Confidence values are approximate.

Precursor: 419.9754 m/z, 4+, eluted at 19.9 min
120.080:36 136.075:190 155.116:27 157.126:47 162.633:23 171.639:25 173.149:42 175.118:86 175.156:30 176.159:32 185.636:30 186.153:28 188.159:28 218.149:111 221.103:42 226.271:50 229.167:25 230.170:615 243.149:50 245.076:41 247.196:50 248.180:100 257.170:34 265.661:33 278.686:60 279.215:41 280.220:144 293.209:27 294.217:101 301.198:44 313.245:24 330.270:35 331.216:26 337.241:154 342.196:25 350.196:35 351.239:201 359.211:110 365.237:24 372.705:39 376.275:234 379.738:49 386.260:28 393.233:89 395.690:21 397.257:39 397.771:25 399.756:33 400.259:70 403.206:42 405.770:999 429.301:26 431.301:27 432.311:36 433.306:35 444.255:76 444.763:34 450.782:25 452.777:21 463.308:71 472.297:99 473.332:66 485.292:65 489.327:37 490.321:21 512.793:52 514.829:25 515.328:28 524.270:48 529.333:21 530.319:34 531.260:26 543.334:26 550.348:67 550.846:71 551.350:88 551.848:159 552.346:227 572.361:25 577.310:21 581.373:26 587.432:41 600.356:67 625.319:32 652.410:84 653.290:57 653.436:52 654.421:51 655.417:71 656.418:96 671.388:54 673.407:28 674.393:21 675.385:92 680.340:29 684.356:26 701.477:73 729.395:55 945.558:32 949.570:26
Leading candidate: (+229.16)-YMEHEERPK(+229.16)
Match confidence: 0.90
Modifications: a TMT 6/10/11-plex tag on the N-terminus and a TMT 6/10/11-plex tag on K9
Chemical formula: C68[13C]8H119N17[15N]2O21S
Calculated monoisotopic mass: 1675.8758 Da
Explained intensity: 22%
Cleavages seen: 7 of 8
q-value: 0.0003
Taxon: Homo sapiens
Fragment assignments:
* 230.170 = cleaved tag
* 376.275 = y1
* 136.075 = imm. Y
* 393.233 = b1
* 444.255 = y5++
* 473.332 = y2
* 512.793 = y6++
* 379.738 = y4++
* 524.270 = b2
* 625.319 = a3
* 342.196 = y6+++
* 365.237 = a1
* 395.690 = b4++
* 577.310 = y7++

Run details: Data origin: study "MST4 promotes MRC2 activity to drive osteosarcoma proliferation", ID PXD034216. The sample analysed here came from Homo sapiens. The study examines how the kinase MST4 drives osteosarcoma cell proliferation. SaOS-2 osteosarcoma cells overexpressing MST4 were compared with empty-vector control cells (three dish replicates each) by TMT-labelled quantitative proteomics, with follow-up PRM validation and siRNA knockdown of candidate proteins. Recorded for this sample: strain: SaOS-2; material: osteosarcoma cells; tmt mix: MST4 overexpression and empty vector control, three replicates each. The sample was digested using trypsin. Instrument: Orbitrap Fusion; fragmentation: HCD.